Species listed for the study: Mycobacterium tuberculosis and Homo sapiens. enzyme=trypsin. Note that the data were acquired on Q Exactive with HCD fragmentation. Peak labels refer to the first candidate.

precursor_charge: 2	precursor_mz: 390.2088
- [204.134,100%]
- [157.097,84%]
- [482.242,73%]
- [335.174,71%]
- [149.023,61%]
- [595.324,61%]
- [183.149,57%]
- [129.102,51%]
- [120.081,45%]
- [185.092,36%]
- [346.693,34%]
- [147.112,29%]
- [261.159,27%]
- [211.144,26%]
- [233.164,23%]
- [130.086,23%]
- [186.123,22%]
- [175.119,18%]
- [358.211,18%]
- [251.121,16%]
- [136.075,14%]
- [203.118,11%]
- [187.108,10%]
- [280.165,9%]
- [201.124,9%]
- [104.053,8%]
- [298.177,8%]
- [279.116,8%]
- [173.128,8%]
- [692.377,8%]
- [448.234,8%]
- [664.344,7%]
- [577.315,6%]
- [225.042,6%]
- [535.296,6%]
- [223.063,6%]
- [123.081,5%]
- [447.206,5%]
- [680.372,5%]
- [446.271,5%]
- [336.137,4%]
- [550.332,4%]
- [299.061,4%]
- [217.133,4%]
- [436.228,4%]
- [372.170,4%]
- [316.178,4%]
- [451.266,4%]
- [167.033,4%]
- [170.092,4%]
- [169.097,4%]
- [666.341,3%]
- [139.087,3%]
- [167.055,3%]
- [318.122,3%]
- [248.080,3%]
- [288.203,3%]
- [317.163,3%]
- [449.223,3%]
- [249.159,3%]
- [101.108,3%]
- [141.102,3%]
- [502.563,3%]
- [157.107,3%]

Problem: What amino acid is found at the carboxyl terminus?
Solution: Lysine, i.e. K.

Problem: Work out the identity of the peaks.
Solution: {"204.134": "y2", "157.097": "a2", "482.242": "y4", "335.174": "y3", "595.324": "y5", "183.149": "int(PL-CO)", "129.102": "y1-H2O", "120.081": "F immonium", "185.092": "b2", "346.693": "y6(2+)", "147.112": "y1", "261.159": "int(LF)", "211.144": "int(PL)", "233.164": "int(LF-CO)", "130.086": "y1-NH3", "186.123": "y2-H2O", "358.211": "int(PLF)", "251.121": "int(FM-CO)", "187.108": "y2-NH3", "280.165": "b3-H2O", "104.053": "M immonium", "298.177": "b3", "279.116": "int(FM)", "692.377": "y6", "336.137": "int(FMG)", "317.163": "y3-H2O", "449.223": "int(LFMG)", "101.108": "K immonium"}

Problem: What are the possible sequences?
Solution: SPLFMGK
Assignment confidence: high, 99%

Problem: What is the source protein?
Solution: Alpha-1-antitrypsin (SERPINA1, P01009, Homo sapiens), residues 405 to 411.